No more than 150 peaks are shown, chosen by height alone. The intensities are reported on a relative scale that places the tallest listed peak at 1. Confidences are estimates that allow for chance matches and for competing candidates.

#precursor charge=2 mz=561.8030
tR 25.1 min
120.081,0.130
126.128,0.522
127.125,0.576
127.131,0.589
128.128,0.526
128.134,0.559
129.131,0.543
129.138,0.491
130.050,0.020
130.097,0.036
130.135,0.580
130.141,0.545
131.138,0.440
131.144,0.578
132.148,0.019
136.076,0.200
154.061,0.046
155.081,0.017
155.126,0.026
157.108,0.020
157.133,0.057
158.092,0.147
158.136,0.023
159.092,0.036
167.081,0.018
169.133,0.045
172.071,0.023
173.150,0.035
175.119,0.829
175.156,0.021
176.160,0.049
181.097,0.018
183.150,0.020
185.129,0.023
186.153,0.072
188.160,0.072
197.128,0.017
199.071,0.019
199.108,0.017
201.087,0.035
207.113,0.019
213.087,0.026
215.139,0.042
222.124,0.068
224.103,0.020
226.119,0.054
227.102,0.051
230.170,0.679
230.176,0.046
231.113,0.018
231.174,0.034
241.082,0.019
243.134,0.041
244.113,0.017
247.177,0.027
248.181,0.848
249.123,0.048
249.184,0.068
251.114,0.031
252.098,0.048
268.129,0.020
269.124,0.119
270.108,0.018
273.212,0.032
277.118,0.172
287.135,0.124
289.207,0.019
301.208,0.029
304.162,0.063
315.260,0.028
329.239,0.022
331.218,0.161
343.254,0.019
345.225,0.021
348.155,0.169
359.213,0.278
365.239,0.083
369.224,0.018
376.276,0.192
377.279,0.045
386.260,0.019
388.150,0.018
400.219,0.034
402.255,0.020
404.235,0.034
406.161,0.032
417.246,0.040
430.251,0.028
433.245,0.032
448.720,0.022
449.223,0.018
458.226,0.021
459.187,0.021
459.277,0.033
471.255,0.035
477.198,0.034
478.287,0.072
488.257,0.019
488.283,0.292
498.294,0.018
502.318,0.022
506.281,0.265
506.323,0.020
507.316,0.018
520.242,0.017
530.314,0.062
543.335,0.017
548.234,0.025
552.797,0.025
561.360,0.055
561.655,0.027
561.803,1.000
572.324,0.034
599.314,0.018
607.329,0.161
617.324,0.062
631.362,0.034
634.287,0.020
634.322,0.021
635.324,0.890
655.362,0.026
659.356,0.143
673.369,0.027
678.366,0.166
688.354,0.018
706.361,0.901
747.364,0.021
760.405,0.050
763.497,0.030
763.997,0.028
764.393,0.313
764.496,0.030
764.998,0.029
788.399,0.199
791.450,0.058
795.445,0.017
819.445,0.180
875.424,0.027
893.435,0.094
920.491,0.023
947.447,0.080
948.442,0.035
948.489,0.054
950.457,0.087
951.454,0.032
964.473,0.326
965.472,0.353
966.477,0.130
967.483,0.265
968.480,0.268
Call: [TMT6plex]-EFEAIER
Confidence: firm, 99%
Other contenders: none
Monoisotopic mass: 1121.5920 Da
Explained intensity: 70%
Bond coverage: 6 of 6
Stretches of unproven order: none
Marked peaks:
  120.081 immonium F
  126.128 tag reporter
  127.125 tag reporter
  127.131 tag reporter
  128.128 tag reporter
  128.134 tag reporter
  129.131 tag reporter
  129.138 tag reporter
  130.135 tag reporter
  130.141 tag reporter
  131.138 tag reporter
  131.144 tag reporter
  132.148 tag reporter isotope
  157.108 y1-H2O+
  157.133 internal AI-CO
  158.092 y1-NH3+
  175.119 y1+
  185.129 internal AI
  201.087 internal EA
  215.139 internal IE-CO
  230.170 cleaved tag
  231.174 cleaved tag isotope
  243.134 internal IE
  249.123 internal FE-CO
  277.118 internal FE
  287.135 y2-NH3+
  304.162 y2+
  331.218 a1+
  348.155 internal FEA
  359.213 b1+
  400.219 y3-NH3+
  417.246 y3+
  471.255 y4-NH3+
  478.287 a2+
  488.283 y4+
  506.281 b2+
  552.797 p-H2O++
  561.803 p++
  599.314 y5-H2O+
  607.329 a3+
  617.324 y5+
  635.324 b3+
  678.366 a4+
  688.354 b4-H2O+
  706.361 b4+
  747.364 y6-NH3+
  764.393 y6+
  791.450 a5+
  819.445 b5+
  920.491 a6+
  948.489 b6+

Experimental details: The biological material was derived from Rattus norvegicus. Experimental condition: material: whole brain. Proteolytic enzyme: trypsin. These are HCD spectra acquired on Orbitrap Fusion.